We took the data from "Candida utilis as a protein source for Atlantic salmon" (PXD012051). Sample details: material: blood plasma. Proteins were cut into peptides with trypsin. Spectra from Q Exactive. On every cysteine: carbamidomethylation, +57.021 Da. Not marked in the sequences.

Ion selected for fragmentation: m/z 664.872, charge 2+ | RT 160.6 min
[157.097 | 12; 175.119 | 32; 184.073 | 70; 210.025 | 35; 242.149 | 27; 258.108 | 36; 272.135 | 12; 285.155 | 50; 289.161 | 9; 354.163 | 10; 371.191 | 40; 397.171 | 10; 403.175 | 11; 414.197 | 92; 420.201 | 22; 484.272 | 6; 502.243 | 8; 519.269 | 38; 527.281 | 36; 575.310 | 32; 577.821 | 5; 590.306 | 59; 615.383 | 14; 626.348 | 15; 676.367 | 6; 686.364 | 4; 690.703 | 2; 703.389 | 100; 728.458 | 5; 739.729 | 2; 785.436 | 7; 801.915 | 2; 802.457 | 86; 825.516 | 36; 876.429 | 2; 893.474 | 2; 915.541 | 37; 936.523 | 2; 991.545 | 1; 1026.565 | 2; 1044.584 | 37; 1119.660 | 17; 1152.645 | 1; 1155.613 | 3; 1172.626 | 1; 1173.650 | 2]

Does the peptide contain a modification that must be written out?
Yes, specifically carbamylation on the N-terminus.

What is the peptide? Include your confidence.
[Carbamyl]-LQELVIAVMNR (0.90)

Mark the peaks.
157.097 (b1); 175.119 (y1); 258.108 (internal QE); 272.135 (y2-NH3); 285.155 (b2); 289.161 (y2); 371.191 (internal QEL); 397.171 (b3-NH3); 403.175 (y3-NH3); 414.197 (b3); 420.201 (y3); 502.243 (y4-NH3); 519.269 (y4); 527.281 (b4); 577.821 (y10-H2O++); 590.306 (y5); 626.348 (b5); 686.364 (y6-NH3); 703.389 (y6); 785.436 (y7-NH3); 802.457 (y7); 915.541 (y8); 1026.565 (y9-H2O); 1044.584 (y9); 1155.613 (y10-NH3)

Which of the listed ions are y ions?
y1, y2, y3, y4, y5, y6, y7, y8 and y9.

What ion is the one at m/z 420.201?
Ion y3 is the peak at m/z 420.201: the last 3 residues (MNR), charge 1+.

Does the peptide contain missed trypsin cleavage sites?
It has none.

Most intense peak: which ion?
That's y6 at m/z 703.389, in other words the last 6 residues (IAVMNR), charge 1+.